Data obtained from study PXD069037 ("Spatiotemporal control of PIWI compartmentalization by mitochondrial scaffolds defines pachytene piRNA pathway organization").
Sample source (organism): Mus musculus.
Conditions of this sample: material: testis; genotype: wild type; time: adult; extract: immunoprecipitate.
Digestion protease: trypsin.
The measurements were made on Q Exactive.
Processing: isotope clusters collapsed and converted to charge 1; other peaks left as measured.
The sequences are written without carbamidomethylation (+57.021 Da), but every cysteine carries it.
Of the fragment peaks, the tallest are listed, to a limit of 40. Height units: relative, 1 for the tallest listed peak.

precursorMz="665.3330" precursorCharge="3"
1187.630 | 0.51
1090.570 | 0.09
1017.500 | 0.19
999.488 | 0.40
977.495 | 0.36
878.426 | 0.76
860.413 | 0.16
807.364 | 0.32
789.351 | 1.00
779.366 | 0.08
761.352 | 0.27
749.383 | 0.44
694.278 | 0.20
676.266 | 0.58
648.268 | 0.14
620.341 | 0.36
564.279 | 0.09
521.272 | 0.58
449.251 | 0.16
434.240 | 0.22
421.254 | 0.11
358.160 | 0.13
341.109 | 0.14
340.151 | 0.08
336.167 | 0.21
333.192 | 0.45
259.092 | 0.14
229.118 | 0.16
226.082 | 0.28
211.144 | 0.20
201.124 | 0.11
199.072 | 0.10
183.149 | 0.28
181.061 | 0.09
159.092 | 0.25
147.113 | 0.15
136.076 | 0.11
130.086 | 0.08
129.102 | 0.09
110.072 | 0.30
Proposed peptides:
* ENDPTHIPLVEEVSTWK	99%
Modifications: none; Chemical formula: C89H136N22O30; Error: -1.1 ppm; Bonds covered: 11 of 16; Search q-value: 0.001; Taxon: Mus musculus; Measured neutral mass: 1992.977 Da
Fragment annotation: Imm-H 110.072, y1-H2O 129.102, y1-NH3 130.086, y1 147.113, Imm-W 159.092, IP-CO internal 183.149, VE-CO internal 201.124, IP internal 211.144, b2-H2O 226.082, VE internal 229.118, EE internal 259.092, y2 333.192, PTH internal 336.167, VEE-H2O internal 340.151, b3-H2O 341.109, VEE internal 358.160, y3 434.240, PTHI internal 449.251, y4 521.272, y5 620.341, b6-H2O 676.266, b6 694.278, y6 749.383, a7 779.366, b7-H2O 789.351, b7 807.364, y7-H2O 860.413, y7 878.426, y8 977.495, b9-H2O 999.488, b9 1017.500, y9 1090.570, y10 1187.630